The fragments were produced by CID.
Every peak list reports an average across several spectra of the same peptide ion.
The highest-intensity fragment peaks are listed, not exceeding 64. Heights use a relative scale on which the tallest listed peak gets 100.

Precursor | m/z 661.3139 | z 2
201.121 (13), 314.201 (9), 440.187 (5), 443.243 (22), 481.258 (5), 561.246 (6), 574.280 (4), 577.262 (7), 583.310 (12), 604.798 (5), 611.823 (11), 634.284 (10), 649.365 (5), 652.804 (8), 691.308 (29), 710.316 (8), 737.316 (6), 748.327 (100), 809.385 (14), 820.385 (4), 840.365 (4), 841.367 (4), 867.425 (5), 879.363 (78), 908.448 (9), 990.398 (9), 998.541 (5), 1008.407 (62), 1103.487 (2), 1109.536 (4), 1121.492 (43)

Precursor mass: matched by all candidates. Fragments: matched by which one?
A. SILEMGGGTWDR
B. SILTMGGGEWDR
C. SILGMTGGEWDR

Pick A, SILEMGGGTWDR.

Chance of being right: 0.99
Fragment assignments: b2 = 201.121 | b3 = 314.201 | y8²⁺ = 440.187 | b4 = 443.243 | y10²⁺ = 561.246 | b5 = 574.280 | y4 = 577.262 | y5 = 634.284 | y6 = 691.308 | y7 = 748.327 | y8 = 879.363 | y9-H2O = 990.398 | y9 = 1008.407 | y10-H2O = 1103.487 | y10 = 1121.492